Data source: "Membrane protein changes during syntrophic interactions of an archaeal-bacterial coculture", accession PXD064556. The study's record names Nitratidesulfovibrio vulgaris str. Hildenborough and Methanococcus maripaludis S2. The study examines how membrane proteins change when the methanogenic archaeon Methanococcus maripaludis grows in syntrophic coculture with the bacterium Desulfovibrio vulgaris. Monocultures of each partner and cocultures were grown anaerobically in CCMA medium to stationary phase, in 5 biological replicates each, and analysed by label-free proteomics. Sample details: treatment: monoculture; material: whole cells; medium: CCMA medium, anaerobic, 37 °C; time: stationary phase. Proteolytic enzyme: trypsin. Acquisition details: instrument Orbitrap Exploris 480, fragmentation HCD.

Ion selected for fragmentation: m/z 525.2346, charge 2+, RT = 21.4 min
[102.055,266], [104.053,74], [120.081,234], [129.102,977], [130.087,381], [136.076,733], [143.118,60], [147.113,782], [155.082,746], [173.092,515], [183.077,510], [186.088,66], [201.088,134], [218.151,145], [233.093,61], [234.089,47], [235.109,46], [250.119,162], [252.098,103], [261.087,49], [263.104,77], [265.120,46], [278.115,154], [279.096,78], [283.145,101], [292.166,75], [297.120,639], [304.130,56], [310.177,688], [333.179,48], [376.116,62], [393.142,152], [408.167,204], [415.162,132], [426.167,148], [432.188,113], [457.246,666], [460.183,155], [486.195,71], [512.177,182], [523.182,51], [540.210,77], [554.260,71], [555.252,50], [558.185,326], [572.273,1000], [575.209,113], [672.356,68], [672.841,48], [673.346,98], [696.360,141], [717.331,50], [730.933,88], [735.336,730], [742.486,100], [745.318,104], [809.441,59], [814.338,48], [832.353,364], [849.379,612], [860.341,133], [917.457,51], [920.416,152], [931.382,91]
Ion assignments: y1 +K at 147.113; y2 +Y at 310.177; y3 +F at 457.246; y4 +D at 572.273; y5 +Y at 735.336; y6 +N at 849.379; y7 +A at 920.416; b2 +EA at 201.088; y1-H2O at 129.102; y1-NH3 at 130.087; y2-H2O at 292.166; y4-H2O at 554.260; y5-H2O at 717.331; y6-NH3 at 832.353; b2-H2O at 183.077; b3-H2O at 297.120; b4-H2O at 460.183; b5-H2O at 575.209; a1 at 102.055; a2 at 173.092; int. AN at 186.088; int. DF-CO at 235.109; int. NY-CO at 250.119; int. DF at 263.104; int. NY at 278.115; int. YD at 279.096; int. NYD at 393.142; int. YDF at 426.167; int. NYDF at 540.210; imm. F at 120.081; imm. Y at 136.076
Best candidate: EANYDFYK (0.99)
PTMs: none | Elemental formula: C49H64N10O16 | Explained intensity: 74% | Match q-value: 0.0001 | Source protein: Methenyltetrahydromethanopterin cyclohydrolase (mch, Q6LY02) | Protein positions: 275-282 | Species: Methanococcus maripaludis | Precursor neutral mass: 1048.455 Da | Order not fixed by the main ion series: none